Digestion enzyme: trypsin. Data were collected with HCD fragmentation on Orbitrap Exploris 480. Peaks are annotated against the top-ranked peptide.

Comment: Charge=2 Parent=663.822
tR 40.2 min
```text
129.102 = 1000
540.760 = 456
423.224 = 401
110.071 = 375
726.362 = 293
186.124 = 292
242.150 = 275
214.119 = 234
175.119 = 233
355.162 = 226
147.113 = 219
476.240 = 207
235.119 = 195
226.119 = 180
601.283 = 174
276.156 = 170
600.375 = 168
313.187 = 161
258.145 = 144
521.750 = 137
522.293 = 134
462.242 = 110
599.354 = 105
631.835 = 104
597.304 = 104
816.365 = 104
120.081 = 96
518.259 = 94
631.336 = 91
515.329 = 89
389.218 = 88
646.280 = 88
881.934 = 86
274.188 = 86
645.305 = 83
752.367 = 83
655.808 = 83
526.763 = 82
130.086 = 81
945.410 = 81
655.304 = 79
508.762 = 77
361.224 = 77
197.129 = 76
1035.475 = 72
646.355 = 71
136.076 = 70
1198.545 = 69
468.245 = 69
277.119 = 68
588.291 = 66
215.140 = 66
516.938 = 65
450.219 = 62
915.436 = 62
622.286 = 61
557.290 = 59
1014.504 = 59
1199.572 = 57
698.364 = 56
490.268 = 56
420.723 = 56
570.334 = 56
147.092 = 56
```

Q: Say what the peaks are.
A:
- b9^2, 540.76
- H immonium, 110.07
- b6, 726.36
- internal-PQE, 355.16
- b8^2, 476.24
- y5, 601.28
- b10^2, 597.30
- prec-NH3^2 M+1, 655.81
- prec-NH3^2, 655.30
- y9-CH4SO, 1035.48
- y10, 1198.55
- internal-PQEI, 468.25
- a6, 698.36

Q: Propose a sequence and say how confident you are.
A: KVM[+15.9949]VDHPQEID, 0.99